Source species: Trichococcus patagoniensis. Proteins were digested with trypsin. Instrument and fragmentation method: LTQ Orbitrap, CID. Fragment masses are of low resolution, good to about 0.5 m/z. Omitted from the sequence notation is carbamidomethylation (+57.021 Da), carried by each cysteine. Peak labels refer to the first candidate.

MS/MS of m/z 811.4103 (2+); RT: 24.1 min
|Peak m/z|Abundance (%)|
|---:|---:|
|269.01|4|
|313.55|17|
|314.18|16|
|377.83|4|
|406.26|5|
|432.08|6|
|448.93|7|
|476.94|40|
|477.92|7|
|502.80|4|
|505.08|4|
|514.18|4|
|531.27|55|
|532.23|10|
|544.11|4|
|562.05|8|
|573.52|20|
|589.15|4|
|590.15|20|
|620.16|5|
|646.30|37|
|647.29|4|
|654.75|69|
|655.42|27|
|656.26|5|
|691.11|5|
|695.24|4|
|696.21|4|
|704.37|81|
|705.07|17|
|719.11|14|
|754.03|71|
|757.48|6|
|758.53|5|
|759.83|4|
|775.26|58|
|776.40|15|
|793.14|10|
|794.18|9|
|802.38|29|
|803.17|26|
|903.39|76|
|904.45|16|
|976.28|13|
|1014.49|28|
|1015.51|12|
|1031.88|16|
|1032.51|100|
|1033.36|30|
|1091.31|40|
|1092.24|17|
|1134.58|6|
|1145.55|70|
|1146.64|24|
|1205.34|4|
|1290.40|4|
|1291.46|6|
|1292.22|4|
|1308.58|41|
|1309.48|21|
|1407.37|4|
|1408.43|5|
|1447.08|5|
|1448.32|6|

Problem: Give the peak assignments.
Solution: {"b3+": 314.18, "y4-NH3+": 514.18, "y4+": 531.27, "y4+ M+1": 532.23, "y9++": 573.52, "b5+": 590.15, "y5+": 646.30, "y5+ M+1": 647.29, "y10++": 654.75, "y11++": 704.37, "y12++": 754.03, "y6+": 775.26, "y6+ M+1": 776.40, "precursor-H2O++": 802.38, "y7+": 903.39, "y7+ M+1": 904.45, "y8-H2O+": 1014.49, "y8-H2O+ M+1": 1015.51, "y8+": 1032.51, "y8+ M+1": 1033.36, "y9+": 1145.55, "y9+ M+1": 1146.64, "y10-NH3+": 1291.46, "y10+": 1308.58, "y10+ M+1": 1309.48}

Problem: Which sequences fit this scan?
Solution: DVVYIEKEDNLER
Chance of being right: 0.99